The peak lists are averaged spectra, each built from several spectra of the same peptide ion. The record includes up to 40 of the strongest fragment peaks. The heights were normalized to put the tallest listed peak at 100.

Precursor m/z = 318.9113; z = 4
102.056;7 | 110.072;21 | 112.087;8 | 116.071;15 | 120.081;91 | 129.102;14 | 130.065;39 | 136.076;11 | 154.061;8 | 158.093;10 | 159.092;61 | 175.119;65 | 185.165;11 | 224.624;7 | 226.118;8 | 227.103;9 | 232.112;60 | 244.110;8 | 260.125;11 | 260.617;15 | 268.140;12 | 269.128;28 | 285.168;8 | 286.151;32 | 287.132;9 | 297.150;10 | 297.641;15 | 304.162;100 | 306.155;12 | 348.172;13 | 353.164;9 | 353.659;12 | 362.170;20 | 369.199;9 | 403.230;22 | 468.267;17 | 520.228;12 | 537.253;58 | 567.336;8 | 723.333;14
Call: QRHDWFVER
Reliability: 99%
Mods: none; Explained intensity: 69%; Cleavages seen: 6 of 8; From protein: Succinylornithine transaminase (astC, P77581); Protein positions: 310-318
Fragment assignments:
102.056;7 "imm. E" | 110.072;21 "imm. H" | 112.087;8 "imm. R-NH3" | 116.071;15 "?" | 120.081;91 "imm. F" | 129.102;14 "?" | 130.065;39 "?" | 136.076;11 "?" | 154.061;8 "?" | 158.093;10 "y1-NH3" | 159.092;61 "imm. W" | 175.119;65 "y1" | 185.165;11 "?" | 224.624;7 "?" | 226.118;8 "?" | 227.103;9 "?" | 232.112;60 "?" | 244.110;8 "?" | 260.125;11 "b4-H2O^2+" | 260.617;15 "b4-NH3^2+" | 268.140;12 "b2-NH3" | 269.128;28 "b4^2+" | 285.168;8 "b2" | 286.151;32 "y2-H2O" | 287.132;9 "y2-NH3" | 297.150;10 "?" | 297.641;15 "?" | 304.162;100 "y2" | 306.155;12 "?" | 348.172;13 "?" | 353.164;9 "b5-H2O^2+" | 353.659;12 "b5-NH3^2+" | 362.170;20 "b5^2+" | 369.199;9 "?" | 403.230;22 "y3" | 468.267;17 "?" | 520.228;12 "b4-NH3" | 537.253;58 "b4" | 567.336;8 "?" | 723.333;14 "b5"

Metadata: The sample was taken from Escherichia coli. The data were collected using HCD fragmentation.